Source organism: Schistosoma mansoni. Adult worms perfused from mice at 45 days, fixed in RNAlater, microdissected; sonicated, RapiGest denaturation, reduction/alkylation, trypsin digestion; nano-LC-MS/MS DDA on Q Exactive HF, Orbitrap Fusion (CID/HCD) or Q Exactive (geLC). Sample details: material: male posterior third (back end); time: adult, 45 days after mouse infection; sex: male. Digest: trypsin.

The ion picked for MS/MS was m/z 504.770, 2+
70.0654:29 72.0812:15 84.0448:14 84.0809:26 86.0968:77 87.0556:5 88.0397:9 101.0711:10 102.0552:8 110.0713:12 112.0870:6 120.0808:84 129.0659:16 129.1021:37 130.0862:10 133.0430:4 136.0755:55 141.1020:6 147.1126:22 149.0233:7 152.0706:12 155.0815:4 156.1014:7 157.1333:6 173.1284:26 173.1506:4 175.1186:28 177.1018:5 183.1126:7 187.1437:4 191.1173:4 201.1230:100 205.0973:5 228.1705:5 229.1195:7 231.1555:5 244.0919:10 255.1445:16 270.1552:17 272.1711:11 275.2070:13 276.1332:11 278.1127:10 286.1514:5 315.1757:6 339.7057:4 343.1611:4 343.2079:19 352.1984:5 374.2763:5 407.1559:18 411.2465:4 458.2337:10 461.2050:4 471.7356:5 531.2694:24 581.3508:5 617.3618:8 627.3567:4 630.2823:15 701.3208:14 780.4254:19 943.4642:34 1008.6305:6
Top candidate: DIYNEVKK [98%]
Mods: none | Formula: C45H73N11O15 | Monoisotopic mass: 1007.5288 Da | Bonds covered: 5 of 7 | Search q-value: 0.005 | Protein match: Antigen Sm21.7 (SM21.7, P32070) | Organism: Schistosoma mansoni
Ions assigned: 201.12 -> a_2, 86.10 -> L/I immonium, 136.08 -> Y immonium, 129.10 -> y_1-H2O, 84.08 -> K-NH3 immonium, 147.11 -> y_1, 780.43 -> y_6, 407.16 -> internal YNE, 72.08 -> V immonium, 84.04 -> E-H2O immonium, 275.21 -> y_2, 130.09 -> y_1-NH3, 88.04 -> a_1, 617.36 -> y_5, 102.06 -> E immonium, 229.12 -> b_2, 87.06 -> N immonium, 374.28 -> y_3, 343.16 -> internal NEV